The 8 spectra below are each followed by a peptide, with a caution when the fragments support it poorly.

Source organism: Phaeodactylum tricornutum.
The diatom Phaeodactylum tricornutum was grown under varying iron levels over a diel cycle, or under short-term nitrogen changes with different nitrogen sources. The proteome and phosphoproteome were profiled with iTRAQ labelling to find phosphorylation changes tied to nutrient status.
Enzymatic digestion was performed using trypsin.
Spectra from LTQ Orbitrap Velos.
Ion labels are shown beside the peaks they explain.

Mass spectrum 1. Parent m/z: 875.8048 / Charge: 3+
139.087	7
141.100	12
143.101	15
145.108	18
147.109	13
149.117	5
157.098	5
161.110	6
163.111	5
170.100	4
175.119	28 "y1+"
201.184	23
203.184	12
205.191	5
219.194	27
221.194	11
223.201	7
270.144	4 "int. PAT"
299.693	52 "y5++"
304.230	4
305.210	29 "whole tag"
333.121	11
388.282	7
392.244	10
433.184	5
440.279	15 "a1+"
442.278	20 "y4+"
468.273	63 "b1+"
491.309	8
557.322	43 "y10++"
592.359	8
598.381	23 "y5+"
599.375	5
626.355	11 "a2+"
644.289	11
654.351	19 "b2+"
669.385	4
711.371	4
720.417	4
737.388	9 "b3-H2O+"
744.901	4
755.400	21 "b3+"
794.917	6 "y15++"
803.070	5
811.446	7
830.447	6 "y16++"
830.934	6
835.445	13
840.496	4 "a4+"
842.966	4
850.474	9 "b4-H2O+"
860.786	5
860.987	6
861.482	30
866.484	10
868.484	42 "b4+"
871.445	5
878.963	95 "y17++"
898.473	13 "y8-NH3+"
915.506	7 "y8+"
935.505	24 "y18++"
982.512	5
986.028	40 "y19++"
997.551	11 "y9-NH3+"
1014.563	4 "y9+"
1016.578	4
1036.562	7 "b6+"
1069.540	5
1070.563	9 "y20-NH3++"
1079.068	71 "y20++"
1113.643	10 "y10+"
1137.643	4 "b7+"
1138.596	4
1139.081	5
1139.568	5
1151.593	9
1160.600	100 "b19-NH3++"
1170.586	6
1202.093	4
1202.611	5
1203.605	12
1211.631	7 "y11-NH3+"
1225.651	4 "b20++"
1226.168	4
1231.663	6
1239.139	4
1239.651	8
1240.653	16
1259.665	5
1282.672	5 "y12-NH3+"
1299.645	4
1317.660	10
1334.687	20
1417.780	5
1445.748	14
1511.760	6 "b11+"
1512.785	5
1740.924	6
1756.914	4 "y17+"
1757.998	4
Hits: {"(itraq8)-YWTLPATSTADVVTTDRPGLR isolated at M+1": "99%"}
Observed mass: 2624.393 Da (M+1 peak)

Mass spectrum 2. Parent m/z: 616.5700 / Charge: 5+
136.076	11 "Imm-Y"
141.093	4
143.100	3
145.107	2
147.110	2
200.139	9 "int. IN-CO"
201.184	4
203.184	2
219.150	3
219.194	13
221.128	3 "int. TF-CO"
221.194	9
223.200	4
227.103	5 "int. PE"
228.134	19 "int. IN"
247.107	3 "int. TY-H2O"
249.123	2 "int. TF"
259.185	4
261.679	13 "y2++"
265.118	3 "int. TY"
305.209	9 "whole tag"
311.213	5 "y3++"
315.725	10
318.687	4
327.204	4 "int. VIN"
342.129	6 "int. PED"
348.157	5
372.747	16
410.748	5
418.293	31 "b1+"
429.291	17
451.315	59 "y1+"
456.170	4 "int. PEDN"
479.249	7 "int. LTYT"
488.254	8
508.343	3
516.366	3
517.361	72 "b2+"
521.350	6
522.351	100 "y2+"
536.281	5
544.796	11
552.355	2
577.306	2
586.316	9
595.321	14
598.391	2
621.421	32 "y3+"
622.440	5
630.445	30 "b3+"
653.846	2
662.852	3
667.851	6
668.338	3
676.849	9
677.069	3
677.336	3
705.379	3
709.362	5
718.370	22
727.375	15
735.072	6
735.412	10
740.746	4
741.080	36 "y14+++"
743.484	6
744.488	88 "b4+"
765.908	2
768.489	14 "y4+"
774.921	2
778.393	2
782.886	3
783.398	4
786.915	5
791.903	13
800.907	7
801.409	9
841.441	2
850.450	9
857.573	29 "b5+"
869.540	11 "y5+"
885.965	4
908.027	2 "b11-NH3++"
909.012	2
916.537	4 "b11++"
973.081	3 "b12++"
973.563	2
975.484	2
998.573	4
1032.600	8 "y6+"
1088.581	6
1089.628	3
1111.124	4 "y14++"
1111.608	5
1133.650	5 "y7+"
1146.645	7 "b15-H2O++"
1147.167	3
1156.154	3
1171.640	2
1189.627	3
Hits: {"(itraq8)-LVINLPEDNSK(itraq8)LTYTFVAK(itraq8) isolated at M+1": "95%"}
Observed mass: 3077.814 Da (M+1 peak)

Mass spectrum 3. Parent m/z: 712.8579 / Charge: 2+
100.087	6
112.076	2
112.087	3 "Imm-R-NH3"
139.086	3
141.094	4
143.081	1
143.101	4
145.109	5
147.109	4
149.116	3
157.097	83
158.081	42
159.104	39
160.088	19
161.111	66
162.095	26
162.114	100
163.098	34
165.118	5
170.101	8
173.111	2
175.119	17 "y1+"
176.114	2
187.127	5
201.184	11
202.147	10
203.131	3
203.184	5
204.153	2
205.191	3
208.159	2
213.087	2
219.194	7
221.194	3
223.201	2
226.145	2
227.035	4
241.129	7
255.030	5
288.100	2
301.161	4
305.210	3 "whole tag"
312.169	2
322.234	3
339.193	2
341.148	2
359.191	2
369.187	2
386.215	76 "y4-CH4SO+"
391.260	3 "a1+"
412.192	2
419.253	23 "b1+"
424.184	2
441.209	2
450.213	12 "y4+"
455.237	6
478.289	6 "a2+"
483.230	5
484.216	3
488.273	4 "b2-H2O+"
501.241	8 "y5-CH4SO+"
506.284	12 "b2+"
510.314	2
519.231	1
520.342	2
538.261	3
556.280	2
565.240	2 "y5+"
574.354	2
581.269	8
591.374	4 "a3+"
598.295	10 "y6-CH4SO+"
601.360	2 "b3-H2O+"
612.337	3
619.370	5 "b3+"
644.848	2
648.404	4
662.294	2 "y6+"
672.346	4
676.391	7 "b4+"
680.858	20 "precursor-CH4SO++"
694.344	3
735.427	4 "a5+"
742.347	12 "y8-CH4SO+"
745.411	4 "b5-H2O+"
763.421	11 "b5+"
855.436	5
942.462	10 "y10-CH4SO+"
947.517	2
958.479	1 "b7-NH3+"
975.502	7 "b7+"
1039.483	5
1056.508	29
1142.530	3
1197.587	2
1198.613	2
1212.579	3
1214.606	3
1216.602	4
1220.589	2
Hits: {"(itraq8)-NSLGSPN(deam)GAM(ox)R": "90%"}
Precursor mass error: -1.4 ppm
Observed mass: 1423.701 Da

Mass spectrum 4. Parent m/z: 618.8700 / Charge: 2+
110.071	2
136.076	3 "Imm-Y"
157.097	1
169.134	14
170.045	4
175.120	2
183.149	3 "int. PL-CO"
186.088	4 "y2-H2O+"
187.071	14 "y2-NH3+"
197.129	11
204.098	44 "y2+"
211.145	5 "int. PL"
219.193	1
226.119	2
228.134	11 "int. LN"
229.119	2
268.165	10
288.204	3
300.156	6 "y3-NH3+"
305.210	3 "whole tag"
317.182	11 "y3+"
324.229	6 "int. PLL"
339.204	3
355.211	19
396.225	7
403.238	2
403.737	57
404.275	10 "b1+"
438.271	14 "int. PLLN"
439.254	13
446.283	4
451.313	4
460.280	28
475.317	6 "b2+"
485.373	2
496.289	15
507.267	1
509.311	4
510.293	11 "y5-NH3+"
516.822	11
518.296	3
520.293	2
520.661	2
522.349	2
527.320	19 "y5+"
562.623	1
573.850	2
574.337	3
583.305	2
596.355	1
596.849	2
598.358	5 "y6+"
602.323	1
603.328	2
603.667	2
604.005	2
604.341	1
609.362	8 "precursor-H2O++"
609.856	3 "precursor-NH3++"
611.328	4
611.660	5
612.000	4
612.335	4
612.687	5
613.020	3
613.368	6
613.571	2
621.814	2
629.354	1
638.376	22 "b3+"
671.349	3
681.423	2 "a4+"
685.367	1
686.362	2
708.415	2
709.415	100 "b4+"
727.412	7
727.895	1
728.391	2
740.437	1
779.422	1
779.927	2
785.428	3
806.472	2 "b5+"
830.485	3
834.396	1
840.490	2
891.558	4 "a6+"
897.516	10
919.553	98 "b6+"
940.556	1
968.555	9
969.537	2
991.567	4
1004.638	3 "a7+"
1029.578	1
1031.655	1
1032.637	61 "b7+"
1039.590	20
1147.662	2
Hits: {"(itraq8)-VAYAPLLNA isolated at M+1": "99%"}
Observed mass: 1235.725 Da (M+1 peak)

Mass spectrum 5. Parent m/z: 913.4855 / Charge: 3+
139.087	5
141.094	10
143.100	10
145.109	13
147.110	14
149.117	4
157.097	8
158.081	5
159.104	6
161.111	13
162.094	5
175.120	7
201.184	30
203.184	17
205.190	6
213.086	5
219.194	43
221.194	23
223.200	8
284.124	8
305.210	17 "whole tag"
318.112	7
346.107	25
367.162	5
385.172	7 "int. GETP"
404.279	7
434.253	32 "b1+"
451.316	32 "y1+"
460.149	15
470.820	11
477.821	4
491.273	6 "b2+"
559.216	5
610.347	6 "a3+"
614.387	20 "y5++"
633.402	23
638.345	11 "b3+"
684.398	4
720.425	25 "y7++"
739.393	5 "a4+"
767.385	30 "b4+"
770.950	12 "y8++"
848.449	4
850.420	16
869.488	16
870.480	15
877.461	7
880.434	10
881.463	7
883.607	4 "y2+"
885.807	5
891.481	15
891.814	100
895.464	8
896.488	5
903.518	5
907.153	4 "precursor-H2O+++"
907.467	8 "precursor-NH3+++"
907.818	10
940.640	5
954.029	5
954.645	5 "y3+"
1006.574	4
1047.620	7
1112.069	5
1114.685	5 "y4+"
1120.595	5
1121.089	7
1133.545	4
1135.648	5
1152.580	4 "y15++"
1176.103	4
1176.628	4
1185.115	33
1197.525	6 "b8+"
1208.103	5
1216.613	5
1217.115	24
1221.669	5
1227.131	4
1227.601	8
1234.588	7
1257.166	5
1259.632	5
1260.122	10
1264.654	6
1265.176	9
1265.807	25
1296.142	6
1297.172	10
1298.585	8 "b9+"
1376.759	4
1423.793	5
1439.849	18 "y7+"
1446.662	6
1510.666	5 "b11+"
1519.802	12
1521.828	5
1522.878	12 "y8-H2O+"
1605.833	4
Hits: {"(itraq8)-EGFEMP(ox)GETPDLC(cam)AK(itraq8)K(itraq8) isolated at M+1": "55%", "(itraq8)-EGFEM(ox)PGETPDLC(cam)AK(itraq8)K(itraq8) isolated at M+1": "45%"}
Positional isomers that this scan does not fully resolve.
Observed mass: 2737.435 Da (M+1 peak)

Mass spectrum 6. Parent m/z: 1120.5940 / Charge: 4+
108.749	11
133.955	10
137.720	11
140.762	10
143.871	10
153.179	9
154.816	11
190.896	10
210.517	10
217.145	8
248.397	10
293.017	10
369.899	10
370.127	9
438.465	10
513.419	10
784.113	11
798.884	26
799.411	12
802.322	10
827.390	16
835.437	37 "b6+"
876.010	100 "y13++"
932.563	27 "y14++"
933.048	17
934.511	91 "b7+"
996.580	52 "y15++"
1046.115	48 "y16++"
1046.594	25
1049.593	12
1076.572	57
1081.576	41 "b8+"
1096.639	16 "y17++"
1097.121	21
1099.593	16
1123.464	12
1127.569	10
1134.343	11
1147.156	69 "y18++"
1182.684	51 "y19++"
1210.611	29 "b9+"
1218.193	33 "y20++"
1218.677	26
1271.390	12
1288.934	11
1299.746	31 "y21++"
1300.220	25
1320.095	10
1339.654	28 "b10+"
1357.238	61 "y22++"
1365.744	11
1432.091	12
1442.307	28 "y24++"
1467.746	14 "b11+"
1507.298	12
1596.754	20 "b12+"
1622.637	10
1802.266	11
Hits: {"(itraq8)-SEGGSIVFQ(deam)EQEGIDYAATTVQLPGGERVPFLFTVK(itraq8)": "90%"}
Precursor mass error: -0.0 ppm
Observed mass: 4478.347 Da

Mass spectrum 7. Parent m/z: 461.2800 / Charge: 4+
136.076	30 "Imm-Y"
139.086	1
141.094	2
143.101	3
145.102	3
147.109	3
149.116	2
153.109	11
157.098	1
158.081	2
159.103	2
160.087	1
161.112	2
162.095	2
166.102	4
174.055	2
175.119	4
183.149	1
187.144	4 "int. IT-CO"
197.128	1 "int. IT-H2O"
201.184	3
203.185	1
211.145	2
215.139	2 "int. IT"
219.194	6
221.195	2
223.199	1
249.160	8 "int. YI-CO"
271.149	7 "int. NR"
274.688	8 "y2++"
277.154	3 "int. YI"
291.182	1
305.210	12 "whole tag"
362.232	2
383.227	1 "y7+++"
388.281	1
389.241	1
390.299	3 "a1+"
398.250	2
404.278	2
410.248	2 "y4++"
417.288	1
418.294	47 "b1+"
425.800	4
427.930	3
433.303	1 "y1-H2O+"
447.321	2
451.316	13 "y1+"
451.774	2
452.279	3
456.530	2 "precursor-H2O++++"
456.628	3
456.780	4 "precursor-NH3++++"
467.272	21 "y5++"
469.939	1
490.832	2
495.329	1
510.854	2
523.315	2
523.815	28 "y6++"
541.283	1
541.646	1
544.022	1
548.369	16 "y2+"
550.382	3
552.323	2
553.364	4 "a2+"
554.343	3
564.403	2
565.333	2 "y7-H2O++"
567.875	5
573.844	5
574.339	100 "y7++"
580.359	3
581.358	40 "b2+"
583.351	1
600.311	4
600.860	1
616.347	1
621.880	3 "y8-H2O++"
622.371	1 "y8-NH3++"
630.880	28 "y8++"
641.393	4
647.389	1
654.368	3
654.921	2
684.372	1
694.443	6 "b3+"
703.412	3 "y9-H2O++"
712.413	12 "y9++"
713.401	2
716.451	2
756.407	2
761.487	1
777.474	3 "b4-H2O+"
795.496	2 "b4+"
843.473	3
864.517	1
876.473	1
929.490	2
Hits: {"(itraq8)-IYITLNRDPK(itraq8) isolated at M+1": "99%"}
Observed mass: 1841.091 Da (M+1 peak)

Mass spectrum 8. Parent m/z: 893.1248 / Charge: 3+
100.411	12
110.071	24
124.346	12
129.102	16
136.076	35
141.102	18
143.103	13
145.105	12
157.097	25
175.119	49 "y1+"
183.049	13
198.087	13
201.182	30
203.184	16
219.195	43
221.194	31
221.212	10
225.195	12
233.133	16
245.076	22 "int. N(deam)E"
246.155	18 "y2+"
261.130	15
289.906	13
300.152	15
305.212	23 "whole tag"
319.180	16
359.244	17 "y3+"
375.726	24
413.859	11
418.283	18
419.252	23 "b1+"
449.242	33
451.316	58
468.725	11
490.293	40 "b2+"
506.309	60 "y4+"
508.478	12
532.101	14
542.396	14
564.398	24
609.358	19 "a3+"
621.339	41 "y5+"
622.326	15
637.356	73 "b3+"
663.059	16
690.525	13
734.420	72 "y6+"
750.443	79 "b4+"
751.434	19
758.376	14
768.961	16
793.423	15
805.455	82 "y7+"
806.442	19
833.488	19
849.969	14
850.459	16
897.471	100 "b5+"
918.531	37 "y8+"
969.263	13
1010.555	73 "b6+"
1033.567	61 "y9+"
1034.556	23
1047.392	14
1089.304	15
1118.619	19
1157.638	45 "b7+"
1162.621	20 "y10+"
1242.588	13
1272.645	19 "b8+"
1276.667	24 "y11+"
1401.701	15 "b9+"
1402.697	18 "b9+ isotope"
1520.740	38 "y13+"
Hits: {"(itraq8)-NAFLM(ox)LFN(deam)ENEDLAIDFLAR": "85%"}
Precursor mass error: +4.2 ppm
Observed mass: 2676.353 Da